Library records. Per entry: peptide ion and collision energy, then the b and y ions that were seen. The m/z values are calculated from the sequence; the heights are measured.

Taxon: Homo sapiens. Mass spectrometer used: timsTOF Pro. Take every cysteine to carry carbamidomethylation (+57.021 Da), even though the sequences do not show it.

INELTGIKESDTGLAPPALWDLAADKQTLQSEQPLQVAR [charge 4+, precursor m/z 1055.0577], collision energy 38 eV
514.280 ... 46 "y9^2"
683.420 ... 30 "y6"
736.386 ... 88 "b14^2"
741.414 ... 51 "b7"
771.904 ... 72 "b15^2"
940.521 ... 7 "y8"
942.003 ... 52 "y17^2"
1027.553 ... 40 "y9"
1056.058 ... 100 "y19^2"
1338.211 ... 53 "y24^2"
1358.680 ... 22 "b13"
1542.801 ... 41 "b15"

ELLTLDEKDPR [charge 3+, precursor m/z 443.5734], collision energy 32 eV
272.172 ... 100 "y2"
457.266 ... 45 "b4"
515.294 ... 17 "y4"
644.336 ... 18 "y5"
759.363 ... 15 "y6"
872.447 ... 20 "y7"
973.495 ... 24 "y8"

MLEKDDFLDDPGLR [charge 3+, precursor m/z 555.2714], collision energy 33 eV
221.642 ... 52 "y4^2"
345.224 ... 57 "y3"
374.174 ... 62 "b3"
442.277 ... 100 "y4"
557.304 ... 65 "y5"
617.296 ... 43 "b5"
645.820 ... 57 "y11^2"
672.331 ... 59 "y6"
732.323 ... 89 "b6"
785.415 ... 34 "y7"
879.392 ... 54 "b7"
932.484 ... 50 "y8"
1047.510 ... 53 "y9"
1162.537 ... 21 "y10"

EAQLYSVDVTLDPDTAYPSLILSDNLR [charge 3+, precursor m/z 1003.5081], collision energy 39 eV
329.146 ... 38 "b3"
442.230 ... 37 "b4"
564.325 ... 84 "y10^2"
604.305 ... 38 "y5"
605.293 ... 70 "b5"
717.389 ... 52 "y6"
791.393 ... 100 "b7"
830.473 ... 42 "y7"
837.938 ... 26 "y15^2"
895.452 ... 82 "y16^2"
906.420 ... 33 "b8"
943.557 ... 77 "y8"
1002.518 ... 51 "y18^2"
1005.489 ... 78 "b9"
1052.052 ... 78 "y19^2"
1106.536 ... 87 "b10"
1127.642 ... 7 "y10"
1219.620 ... 31 "b11"

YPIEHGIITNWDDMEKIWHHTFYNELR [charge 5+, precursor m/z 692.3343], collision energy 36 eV
288.203 ... 50 "y2"
531.289 ... 33 "y4"
540.267 ... 80 "y8^2"
569.798 ... 90 "b10^2"
608.797 ... 100 "y9^2"
694.352 ... 57 "y5"
701.836 ... 41 "y10^2"
841.420 ... 14 "y6"
942.468 ... 67 "y7"
1067.494 ... 43 "y16^2"
1079.527 ... 33 "y8"
1138.589 ... 25 "b10"
1160.534 ... 74 "y17^2"
1217.555 ... 43 "y18^2"
1268.079 ... 39 "y19^2"

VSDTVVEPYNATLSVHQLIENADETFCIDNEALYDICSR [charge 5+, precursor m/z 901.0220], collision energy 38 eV
403.182 ... 61 "b4"
502.251 ... 100 "b5"
601.319 ... 59 "b6"
730.362 ... 83 "b7"
827.415 ... 49 "b8"
990.478 ... 20 "b9"
1104.521 ... 36 "b10"

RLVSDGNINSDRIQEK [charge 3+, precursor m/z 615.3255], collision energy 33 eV
337.203 ... 61 "y5^2"
369.261 ... 62 "b3"
371.696 ... 77 "b7^2"
456.293 ... 28 "b4"
571.320 ... 41 "b5"
628.341 ... 22 "b6"
720.881 ... 78 "b13^2"
742.384 ... 21 "b7"
788.426 ... 24 "y6"
849.432 ... 100 "b15^2"
855.468 ... 51 "b8"
875.458 ... 52 "y7"
989.501 ... 15 "y8"

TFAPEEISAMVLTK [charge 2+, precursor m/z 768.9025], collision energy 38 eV
249.123 ... 100 "b2"
320.160 ... 29 "b3"
361.245 ... 53 "y3"
417.213 ... 39 "b4"
460.313 ... 22 "y4"
546.256 ... 25 "b5"
591.353 ... 18 "y5"
662.391 ... 45 "y6"
675.298 ... 40 "b6"
749.423 ... 97 "y7"
788.383 ... 30 "b7"
862.507 ... 25 "y8"
991.549 ... 85 "y9"
1120.592 ... 18 "y10"
1217.645 ... 42 "y11"
1288.682 ... 28 "y12"
1289.645 ... 23 "b12"

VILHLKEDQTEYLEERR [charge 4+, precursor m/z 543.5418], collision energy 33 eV
230.635 ... 89 "y3^2"
548.275 ... 100 "y8^2"
576.387 ... 45 "b5"
612.304 ... 64 "y9^2"
669.818 ... 47 "y10^2"
702.389 ... 30 "y5"
734.339 ... 52 "y11^2"
798.387 ... 34 "y12^2"
854.929 ... 53 "y13^2"
923.458 ... 60 "y14^2"
1223.601 ... 51 "y9"

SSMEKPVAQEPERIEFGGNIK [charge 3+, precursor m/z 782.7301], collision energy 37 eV
435.154 ... 100 "b4"
439.243 ... 7 "y8^2"
544.258 ... 72 "b10^2"
630.341 ... 45 "y11^2"
694.862 ... 70 "y12^2"
759.371 ... 27 "b7"
794.410 ... 67 "y14^2"
856.420 ... 54 "b15^2"
892.471 ... 92 "y16^2"
956.518 ... 71 "y17^2"
986.975 ... 56 "b18^2"
1021.039 ... 42 "y18^2"
1100.539 ... 53 "b20^2"

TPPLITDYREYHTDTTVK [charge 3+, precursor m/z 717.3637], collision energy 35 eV
347.229 ... 55 "y3"
448.277 ... 32 "y4"
563.304 ... 56 "y5"
664.351 ... 35 "y6"
706.844 ... 90 "y11^2"
738.403 ... 38 "b7"
743.870 ... 62 "b12^2"
814.881 ... 61 "y13^2"
871.423 ... 56 "y14^2"
927.965 ... 34 "y15^2"
976.492 ... 100 "y16^2"
1093.516 ... 42 "y9"
1412.680 ... 28 "y11"